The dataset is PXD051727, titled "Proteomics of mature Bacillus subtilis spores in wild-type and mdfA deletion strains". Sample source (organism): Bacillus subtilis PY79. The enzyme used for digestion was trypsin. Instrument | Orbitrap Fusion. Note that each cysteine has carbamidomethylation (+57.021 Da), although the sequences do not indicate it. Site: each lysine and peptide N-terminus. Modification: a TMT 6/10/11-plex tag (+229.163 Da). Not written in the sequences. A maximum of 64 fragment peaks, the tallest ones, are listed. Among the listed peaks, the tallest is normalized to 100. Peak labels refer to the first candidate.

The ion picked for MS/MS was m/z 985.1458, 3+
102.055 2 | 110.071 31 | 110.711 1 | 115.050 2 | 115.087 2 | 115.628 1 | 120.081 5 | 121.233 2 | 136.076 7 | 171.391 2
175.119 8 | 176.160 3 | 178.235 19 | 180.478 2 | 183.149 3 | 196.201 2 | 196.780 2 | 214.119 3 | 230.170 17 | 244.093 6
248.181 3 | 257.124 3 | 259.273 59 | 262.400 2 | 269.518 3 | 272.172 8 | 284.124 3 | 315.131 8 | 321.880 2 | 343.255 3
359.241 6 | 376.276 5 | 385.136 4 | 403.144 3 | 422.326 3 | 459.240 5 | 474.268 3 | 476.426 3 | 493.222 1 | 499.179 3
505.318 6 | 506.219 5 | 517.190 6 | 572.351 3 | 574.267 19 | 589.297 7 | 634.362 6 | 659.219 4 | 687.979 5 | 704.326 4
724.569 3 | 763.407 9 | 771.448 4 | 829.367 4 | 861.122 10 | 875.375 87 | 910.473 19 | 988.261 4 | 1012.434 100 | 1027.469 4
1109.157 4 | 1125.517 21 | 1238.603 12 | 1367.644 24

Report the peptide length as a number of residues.
The peptide is 20 residues long.

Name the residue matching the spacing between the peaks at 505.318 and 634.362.
The step is 129.044; glutamate (E) has residue mass 129.043 and matches it.

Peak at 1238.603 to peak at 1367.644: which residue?
The two peaks differ by 129.041; this matches glutamate (E), residue mass 129.043.

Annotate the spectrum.
y(2)	505.32
y(3)	634.36
y(4)	763.41
y(5)	910.47
b(2)	459.24
b(3)	574.27
b(5)	875.38
b(6)	1012.43
b(7)	1125.52
b(8)	1238.60
b(9)	1367.64
y(8)-H2O 2+	589.30
E immonium	102.06
H immonium	110.07
F immonium	120.08
Y immonium	136.08
whole tag	230.17

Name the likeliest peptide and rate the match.
NDDWDHLLEYEVDAVFEEKE - high, 99%

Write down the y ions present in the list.
y2, y3, y4 and y5.

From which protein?
Septum site-determining protein DivIVA (divIVA, P71021), residues 145 to 164.